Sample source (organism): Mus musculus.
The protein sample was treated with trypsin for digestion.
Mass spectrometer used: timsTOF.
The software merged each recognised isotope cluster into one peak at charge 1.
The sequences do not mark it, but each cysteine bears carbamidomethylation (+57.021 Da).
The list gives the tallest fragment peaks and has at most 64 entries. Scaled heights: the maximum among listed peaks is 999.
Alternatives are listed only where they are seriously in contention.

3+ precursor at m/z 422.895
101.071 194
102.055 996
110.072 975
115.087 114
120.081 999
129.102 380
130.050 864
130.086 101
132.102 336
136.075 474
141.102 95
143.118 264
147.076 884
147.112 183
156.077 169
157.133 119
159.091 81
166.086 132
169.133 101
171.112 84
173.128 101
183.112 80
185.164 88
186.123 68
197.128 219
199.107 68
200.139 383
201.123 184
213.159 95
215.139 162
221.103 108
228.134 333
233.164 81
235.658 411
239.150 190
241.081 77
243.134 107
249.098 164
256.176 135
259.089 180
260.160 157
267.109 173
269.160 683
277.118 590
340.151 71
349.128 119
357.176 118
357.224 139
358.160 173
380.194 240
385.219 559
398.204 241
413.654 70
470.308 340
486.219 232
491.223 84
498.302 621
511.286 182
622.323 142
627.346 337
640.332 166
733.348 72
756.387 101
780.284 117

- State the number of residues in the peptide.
  10 residues long.

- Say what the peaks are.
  [(132.102, "y1 +L"), (269.160, "y2 +H"), (398.204, "y3 +E"), (511.286, "y4 +L"), (640.332, "y5 +E"), (256.176, "b2 +VR"), (385.219, "b3 +E"), (498.302, "b4 +L"), (627.346, "b5 +E"), (756.387, "b6 +E"), (380.194, "y3-H2O"), (622.323, "y5-H2O"), (239.150, "b2-NH3"), (120.081, "b2-NH3^2"), (357.224, "a3"), (470.308, "a4"), (102.055, "imm E"), (110.072, "imm H")]

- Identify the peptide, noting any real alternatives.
  VRELEELEHL (confident)

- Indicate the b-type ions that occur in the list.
  b2, b3, b4, b5 and b6.

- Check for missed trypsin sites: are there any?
  1; cleavage was missed after R2.

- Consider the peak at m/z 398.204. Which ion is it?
  m/z 398.204, ion y3, the last 3 residues (EHL), charge 1+.

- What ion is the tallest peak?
  That's b2-NH3^2 at m/z 120.081, in other words the first 2 residues (VR), charge 2+ after loss of ammonia.